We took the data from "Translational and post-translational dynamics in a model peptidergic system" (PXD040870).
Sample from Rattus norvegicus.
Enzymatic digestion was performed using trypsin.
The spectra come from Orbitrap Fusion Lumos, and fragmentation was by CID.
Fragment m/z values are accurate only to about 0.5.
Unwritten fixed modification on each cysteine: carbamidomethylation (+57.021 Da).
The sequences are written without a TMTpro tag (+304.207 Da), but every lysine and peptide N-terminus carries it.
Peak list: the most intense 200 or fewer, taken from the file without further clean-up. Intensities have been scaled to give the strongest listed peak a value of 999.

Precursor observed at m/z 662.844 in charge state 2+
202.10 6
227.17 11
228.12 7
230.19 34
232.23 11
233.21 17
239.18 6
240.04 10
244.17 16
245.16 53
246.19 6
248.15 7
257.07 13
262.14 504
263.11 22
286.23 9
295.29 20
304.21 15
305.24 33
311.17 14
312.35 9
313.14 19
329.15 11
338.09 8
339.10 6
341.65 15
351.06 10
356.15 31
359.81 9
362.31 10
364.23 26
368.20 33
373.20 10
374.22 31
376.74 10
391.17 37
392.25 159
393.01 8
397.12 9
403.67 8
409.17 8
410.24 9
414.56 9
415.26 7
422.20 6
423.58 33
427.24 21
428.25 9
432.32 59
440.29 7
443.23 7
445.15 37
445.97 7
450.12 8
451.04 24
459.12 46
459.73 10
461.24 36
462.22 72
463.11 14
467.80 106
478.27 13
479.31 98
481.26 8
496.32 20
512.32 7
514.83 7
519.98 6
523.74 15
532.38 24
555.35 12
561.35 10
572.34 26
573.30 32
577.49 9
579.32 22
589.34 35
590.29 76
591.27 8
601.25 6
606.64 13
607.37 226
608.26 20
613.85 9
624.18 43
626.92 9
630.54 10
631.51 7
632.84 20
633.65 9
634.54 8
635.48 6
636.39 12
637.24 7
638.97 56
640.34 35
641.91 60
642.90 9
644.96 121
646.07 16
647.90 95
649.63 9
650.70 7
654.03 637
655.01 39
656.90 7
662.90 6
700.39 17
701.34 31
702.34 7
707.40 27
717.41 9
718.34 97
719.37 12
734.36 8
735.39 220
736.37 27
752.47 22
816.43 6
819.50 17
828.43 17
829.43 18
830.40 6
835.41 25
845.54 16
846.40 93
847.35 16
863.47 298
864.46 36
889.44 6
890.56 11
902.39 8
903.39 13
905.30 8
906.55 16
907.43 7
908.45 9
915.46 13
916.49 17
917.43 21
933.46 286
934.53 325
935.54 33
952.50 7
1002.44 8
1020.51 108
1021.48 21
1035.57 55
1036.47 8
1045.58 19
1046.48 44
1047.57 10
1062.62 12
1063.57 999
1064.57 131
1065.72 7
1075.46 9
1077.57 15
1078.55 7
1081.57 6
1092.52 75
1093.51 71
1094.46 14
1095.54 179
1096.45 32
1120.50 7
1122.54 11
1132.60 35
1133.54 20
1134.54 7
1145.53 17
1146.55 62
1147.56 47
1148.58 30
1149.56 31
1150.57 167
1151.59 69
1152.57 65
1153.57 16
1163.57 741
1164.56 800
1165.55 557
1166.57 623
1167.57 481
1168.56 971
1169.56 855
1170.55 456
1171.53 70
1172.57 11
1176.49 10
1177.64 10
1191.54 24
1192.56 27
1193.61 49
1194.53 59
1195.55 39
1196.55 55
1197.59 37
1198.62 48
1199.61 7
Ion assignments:
- y2 +SR, 262.14
- y3 +E, 391.17
- y4 +A, 462.22
- y6 +QQ, 718.34
- y7 +Q, 846.40
- y8 +S, 933.46
- b1 +S, 392.25
- b2 +S, 479.31
- b3 +Q, 607.37
- b4 +Q, 735.39
- b5 +Q, 863.47
- b6 +A, 934.53
- b7 +E, 1063.57
- b8 +S, 1150.57
- y2-NH3, 245.16
- y3-NH3, 374.22
- y5-H2O, 572.34
- y5-NH3, 573.30
- y6-NH3, 701.34
- b2-H2O, 461.24
- b3-H2O, 589.34
- b6-NH3, 917.43
- b7-NH3, 1046.48
- b8-H2O, 1132.60
- a1, 364.23
- a3, 579.32
- a4, 707.40
- a7, 1035.57
- prec-H2O++, 654.03
- y4 isotope, 463.11
- b3 isotope, 608.26
- y6-NH3 isotope, 702.34
- y6 isotope, 719.37
- b4 isotope, 736.37
- y7 isotope, 847.35
- b5 isotope, 864.46
- b6 isotope, 935.54
- b7-NH3 isotope, 1047.57
- b7 isotope, 1064.57
- b8 isotope, 1151.59
Top candidate: SSQQQAESR
Probability: 99%
PTMs: only the fixed ones | Molecular formula: C46[13C]7H90N16[15N]2O21 | Matched intensity: 36% | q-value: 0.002 | Protein match: RIKEN cDNA B630019K06 gene (Fbxl17l1, A0ABK0LW38) | Protein's organism: Rattus norvegicus | Measured neutral mass: 1323.673 Da | Order not fixed by the main ion series: none